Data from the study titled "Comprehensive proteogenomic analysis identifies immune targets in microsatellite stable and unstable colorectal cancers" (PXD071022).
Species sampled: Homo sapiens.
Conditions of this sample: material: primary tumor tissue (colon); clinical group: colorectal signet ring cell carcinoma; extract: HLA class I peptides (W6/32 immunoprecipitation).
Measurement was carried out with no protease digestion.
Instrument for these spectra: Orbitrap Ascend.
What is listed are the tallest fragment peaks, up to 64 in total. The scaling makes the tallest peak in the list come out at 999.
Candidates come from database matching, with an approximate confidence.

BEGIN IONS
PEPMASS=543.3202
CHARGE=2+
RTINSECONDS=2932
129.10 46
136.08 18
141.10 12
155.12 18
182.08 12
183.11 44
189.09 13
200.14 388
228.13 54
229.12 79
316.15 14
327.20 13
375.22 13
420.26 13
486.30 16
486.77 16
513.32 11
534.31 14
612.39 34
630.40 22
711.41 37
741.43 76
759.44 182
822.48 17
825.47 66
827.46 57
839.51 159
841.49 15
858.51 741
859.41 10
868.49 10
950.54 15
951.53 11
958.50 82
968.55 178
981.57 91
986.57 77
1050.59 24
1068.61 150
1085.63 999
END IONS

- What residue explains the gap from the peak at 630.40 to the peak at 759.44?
  The difference is 129.04, which corresponds to glutamate (E), residue mass 129.04.

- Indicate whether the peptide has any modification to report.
  Modifications to report: none.

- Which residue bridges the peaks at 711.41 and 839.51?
  Delta = 128.10; match: lysine (K) (residue mass 128.09).

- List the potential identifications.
  NIVERVKEV
Reliability: firm

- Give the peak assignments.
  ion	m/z
a2	200.14
b2	228.13
y2-H2O	229.12
b3	327.20
y3	375.22
b7++	420.26
y8++	486.30
int(ERVK)	513.32
y5	630.40
b6	711.41
y6-H2O	741.43
y6	759.44
b7-NH3	822.48
b7	839.51
y7-NH3	841.49
y7	858.51
b8-H2O	950.54
b8-NH3	951.53
b8	968.55
precursor	1085.63

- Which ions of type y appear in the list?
  y3, y5, y6, y7 and y8.

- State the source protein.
  E3 ubiquitin-protein ligase TRIM22 (TRIM22, Q8IYM9), residues 76 to 84.